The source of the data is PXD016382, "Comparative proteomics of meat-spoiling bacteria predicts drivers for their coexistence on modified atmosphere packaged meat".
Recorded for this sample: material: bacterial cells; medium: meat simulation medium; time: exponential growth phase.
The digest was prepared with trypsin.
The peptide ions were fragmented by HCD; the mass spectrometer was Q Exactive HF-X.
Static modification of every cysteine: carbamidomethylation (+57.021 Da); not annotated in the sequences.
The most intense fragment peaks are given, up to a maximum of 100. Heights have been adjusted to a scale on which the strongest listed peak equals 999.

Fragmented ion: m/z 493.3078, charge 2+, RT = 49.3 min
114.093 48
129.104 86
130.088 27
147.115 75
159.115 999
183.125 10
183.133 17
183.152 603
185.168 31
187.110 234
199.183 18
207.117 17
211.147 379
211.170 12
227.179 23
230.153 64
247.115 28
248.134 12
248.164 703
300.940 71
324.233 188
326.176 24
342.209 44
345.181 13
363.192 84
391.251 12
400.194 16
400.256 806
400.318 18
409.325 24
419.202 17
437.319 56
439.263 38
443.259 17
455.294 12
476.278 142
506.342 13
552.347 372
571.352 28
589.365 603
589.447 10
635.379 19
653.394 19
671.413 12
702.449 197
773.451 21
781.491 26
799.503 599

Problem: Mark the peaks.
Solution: 129.104 y1-H2O | 130.088 y1-NH3 | 147.115 y1 | 159.115 a2 | 183.152 internal PI-CO | 187.110 b2 | 199.183 internal IL-CO | 211.147 internal PI | 227.179 internal IL | 230.153 y2-H2O | 248.164 y2 | 324.233 internal PIL | 342.209 internal LLD | 345.181 y3-H2O | 363.192 y3 | 391.251 y7-H2O²⁺ | 400.256 y7²⁺ | 437.319 internal PILL | 443.259 internal LLDT | 455.294 internal ILLD | 476.278 y4 | 552.347 internal PILLD | 571.352 y5-H2O | 589.365 y5 | 653.394 internal PILLDT | 702.449 y6 | 781.491 y7-H2O | 799.503 y7

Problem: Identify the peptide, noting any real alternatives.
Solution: SVPILLDTK
Match probability: 99%
Other possibilities: none found

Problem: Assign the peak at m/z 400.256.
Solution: m/z 400.256 is labelled y7²⁺, which refers to the last 7 residues (PILLDTK), charge 2+.

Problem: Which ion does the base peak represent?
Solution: What appears at m/z 159.115 is a2, namely the first 2 residues (SV), charge 1+, minus CO.